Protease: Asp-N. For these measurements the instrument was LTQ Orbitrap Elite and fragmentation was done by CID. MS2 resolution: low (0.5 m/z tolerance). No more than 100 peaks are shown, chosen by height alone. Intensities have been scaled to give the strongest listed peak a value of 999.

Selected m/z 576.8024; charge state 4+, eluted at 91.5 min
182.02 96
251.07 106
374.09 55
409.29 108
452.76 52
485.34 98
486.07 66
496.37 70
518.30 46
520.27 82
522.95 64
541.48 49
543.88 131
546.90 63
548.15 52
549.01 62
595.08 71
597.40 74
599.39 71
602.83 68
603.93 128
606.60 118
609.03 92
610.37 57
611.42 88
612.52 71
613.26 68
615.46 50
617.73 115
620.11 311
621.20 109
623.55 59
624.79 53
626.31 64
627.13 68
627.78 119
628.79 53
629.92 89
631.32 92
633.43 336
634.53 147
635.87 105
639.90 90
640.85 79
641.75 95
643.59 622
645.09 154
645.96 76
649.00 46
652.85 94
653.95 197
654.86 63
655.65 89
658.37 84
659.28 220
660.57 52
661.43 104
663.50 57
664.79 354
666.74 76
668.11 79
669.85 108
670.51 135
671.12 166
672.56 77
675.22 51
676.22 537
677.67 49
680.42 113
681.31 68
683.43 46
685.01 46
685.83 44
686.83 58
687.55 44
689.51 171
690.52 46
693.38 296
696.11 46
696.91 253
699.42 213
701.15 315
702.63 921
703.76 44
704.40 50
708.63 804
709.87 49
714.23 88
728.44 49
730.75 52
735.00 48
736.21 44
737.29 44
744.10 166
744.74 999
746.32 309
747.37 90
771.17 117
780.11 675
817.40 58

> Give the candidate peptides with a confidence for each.
DYKPELASDPIIRSHLSSLY 0.99

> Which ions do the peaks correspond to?
- y1, 182.02
- y11(2+), 643.59
- y12(2+), 701.15
- y13(2+), 744.74
- y14(2+), 780.11
- y18(3+), 676.22
- b6, 746.32
- b7, 817.40
- b7(2+), 409.29
- b19(3+), 708.63
- a2, 251.07
- b5 or y17(3+), 633.43
- b6 M+1, 747.37

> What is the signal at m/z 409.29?
The peak at m/z 409.29 is the ion b7(2+), which here means the first 7 residues (DYKPELA), charge 2+.

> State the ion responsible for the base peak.
The identity of the m/z 744.74 peak is y13(2+): the last 13 residues (SDPIIRSHLSSLY), charge 2+.

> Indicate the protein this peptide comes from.
Probable 26S proteasome regulatory subunit rpn6 (rpn6, Q9P7S2), residues 306 to 325.

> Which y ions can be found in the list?
y1, y11, y12, y13, y14 and y18.